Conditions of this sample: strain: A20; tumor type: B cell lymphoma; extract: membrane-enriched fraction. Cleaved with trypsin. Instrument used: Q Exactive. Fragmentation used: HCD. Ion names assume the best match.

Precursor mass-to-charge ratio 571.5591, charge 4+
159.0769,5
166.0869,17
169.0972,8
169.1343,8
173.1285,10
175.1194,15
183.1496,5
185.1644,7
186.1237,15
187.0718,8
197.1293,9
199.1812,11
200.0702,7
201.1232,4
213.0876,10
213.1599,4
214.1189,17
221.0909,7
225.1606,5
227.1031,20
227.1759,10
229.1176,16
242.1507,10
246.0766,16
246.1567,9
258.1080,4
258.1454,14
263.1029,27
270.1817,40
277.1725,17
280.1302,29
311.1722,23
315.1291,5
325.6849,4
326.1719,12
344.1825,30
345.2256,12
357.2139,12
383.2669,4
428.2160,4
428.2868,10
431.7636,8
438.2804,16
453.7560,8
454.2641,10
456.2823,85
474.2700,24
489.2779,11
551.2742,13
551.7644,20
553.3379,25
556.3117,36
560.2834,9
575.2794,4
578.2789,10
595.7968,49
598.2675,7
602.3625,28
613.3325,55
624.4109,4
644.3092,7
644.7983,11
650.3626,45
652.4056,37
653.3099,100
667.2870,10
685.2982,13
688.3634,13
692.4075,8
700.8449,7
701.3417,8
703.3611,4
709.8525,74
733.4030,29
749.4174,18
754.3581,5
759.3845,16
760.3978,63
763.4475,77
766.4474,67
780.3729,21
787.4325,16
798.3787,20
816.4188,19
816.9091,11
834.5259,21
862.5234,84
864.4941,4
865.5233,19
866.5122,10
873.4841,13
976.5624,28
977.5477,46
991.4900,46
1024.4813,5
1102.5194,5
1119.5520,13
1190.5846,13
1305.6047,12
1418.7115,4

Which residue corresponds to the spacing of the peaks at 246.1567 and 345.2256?
A residue mass of 99.0684, that of valine (V), matches the observed gap of 99.0689.

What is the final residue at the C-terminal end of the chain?
Arginine, R.

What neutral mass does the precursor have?
Applying (m/z − 1.00728) × 4 yields 2282.207 Da.

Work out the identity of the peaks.
653.3099 (y11++), 456.2823 (b4), 709.8525 (y12++), 766.4474 (b7), 595.7968 (y10++), 991.4900 (y8), 652.4056 (b6), 733.4030 (y6), 602.3625 (y5), 553.3379 (b5), 474.2700 (y4), 311.1722 (int(PVN)), 551.7644 (y9-NH3++), 865.5233 (b8), 749.4174 (b7-NH3), 277.1725 (b5++), 214.1189 (int(VN)), 229.1176 (int(EV)), 759.3845 (y13++), 175.1194 (y1), 186.1237 (int(VN-CO)), 258.1454 (b2), 551.2742 (y9-H2O++), 1119.5520 (y9), 1190.5846 (y10), 345.2256 (y3), 357.2139 (b3), 1305.6047 (y11), 644.7983 (y11-NH3++), 428.2868 (a4), 197.1293 (int(VP)), 246.1567 (y2), 560.2834 (y9++), 169.1343 (int(VP-CO)), 701.3417 (y12-NH3++), 187.0718 (int(DA)), 644.3092 (y11-H2O++), 700.8449 (y12-H2O++), 185.1644 (int(VL-CO)), 1102.5194 (y9-NH3), 315.1291 (int(DAQ)), 159.0769 (int(DA-CO)), 258.1080 (int(QE)), 428.2160 (int(LDAQ)), 1418.7115 (y12), 201.1232 (int(EV-CO)), 213.1599 (int(VL)), 624.4109 (a6)

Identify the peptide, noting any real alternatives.
KEVVPVNVLDAQEEMKEVAR
Posterior probability: 0.99
Lower-ranked matches: none

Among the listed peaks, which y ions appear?
y1, y2, y3, y4, y5, y6, y8, y9, y10, y11, y12 and y13.

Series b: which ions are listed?
b2, b3, b4, b5, b6, b7 and b8.